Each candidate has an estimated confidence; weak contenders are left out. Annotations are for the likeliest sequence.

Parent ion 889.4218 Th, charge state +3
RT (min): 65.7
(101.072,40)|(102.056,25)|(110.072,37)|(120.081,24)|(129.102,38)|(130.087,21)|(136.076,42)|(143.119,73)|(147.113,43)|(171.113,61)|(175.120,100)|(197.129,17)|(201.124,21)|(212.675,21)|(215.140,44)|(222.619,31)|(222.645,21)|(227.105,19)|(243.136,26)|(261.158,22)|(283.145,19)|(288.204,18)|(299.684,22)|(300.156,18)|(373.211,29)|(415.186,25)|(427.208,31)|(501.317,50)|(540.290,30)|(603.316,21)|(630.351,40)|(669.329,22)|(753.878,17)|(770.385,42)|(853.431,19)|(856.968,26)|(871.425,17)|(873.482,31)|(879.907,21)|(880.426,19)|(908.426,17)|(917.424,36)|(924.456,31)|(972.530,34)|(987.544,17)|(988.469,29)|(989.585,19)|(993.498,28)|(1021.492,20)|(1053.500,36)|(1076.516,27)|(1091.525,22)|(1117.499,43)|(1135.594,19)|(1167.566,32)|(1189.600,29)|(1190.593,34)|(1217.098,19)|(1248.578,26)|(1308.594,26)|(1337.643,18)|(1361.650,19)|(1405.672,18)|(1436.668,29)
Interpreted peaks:
- 101.072: immonium Q
- 102.056: immonium E
- 110.072: immonium H
- 143.119: a2
- 171.113: b2
- 175.120: y1
- 300.156: b3
- 415.186: b4
- 427.208: y3
- 540.290: y4
- 669.329: y5
- 770.385: y6
- 879.907: y15++
- 908.426: b8
- 917.424: y7
- 924.456: y8-CH4SO
- 988.469: y8
- 993.498: a9
- 1021.492: b9
- 1053.500: y9-CH4SO
- 1117.499: y9
- 1248.578: y21++
- 1308.594: b12
- 1436.668: b13
Best match: AVEDINEHITDAQLEAM[Oxidation]TELHDR
Confidence in the match: almost certain, 99%
PTMs: oxidation on M17
Molecular formula: C110H176N32O43S
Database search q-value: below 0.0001
Organism: Homo sapiens

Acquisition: Sample species: Homo sapiens. Sample conditions: strain: U-2 OS; material: cells. Proteolysis: trypsin. Fragmentation was carried out by HCD, with Q Exactive HF as the instrument.